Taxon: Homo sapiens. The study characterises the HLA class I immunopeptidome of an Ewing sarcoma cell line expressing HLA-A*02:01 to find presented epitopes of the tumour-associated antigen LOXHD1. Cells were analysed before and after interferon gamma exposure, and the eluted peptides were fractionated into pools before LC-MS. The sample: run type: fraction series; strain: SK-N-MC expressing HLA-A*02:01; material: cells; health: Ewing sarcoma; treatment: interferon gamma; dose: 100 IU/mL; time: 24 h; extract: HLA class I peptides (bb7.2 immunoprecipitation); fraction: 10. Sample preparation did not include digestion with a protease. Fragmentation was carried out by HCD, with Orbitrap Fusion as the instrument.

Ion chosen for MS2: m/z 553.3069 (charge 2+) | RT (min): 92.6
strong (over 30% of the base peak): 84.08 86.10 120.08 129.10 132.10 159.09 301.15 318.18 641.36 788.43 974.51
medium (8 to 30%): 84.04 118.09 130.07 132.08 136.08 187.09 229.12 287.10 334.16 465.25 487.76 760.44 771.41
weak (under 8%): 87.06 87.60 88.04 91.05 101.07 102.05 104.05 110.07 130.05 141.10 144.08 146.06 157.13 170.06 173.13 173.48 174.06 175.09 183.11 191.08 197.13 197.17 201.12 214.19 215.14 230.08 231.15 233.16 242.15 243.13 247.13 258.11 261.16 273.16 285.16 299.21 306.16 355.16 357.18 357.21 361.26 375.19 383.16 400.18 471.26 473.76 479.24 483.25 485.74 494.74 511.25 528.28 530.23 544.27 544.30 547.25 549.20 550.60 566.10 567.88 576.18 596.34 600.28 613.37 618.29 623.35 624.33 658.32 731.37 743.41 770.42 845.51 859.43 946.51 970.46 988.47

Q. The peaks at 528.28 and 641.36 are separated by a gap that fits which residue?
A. Gap 113.08: leucine or isoleucine (L/I), residue mass 113.08.

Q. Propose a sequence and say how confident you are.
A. KIDNGIFWI
Estimated probability: 0.99
Lower-ranked matches: none

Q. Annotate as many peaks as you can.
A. y1 = 132.10, y2 = 318.18, y3 = 465.25, b3 = 357.21, b4 = 471.26, b5 = 528.28, b6 = 641.36, b7 = 788.43, b8 = 974.51, b8 2+ = 487.76, b5-NH3 = 511.25, b6-H2O = 623.35, b6-NH3 = 624.33, b7-H2O = 770.42, b7-NH3 = 771.41, b8-NH3 2+ = 479.24, a2 = 214.19, a6 = 613.37, a7 = 760.44, a8 = 946.51, precursor-H2O 2+ = 544.30, ID-CO internal = 201.12, ID internal = 229.12, DN internal = 230.08, IF-CO internal = 233.16, IF internal = 261.16, NGI internal = 285.16, DNG internal = 287.10, FW-CO internal = 306.16, FW internal = 334.16, IDNG internal = 400.18, imm K-NH3 = 84.08, imm L/I = 86.10, imm N = 87.06, imm D = 88.04, imm F = 120.08, imm W = 159.09

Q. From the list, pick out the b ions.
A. b3, b4, b5, b6, b7 and b8.

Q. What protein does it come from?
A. Calpain-7 (CAPN7, Q9Y6W3), residues 514 to 522.

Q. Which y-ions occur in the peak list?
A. y1, y2 and y3.

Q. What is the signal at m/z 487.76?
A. m/z 487.76 = b8 2+; the first 8 residues (KIDNGIFW), charge 2+.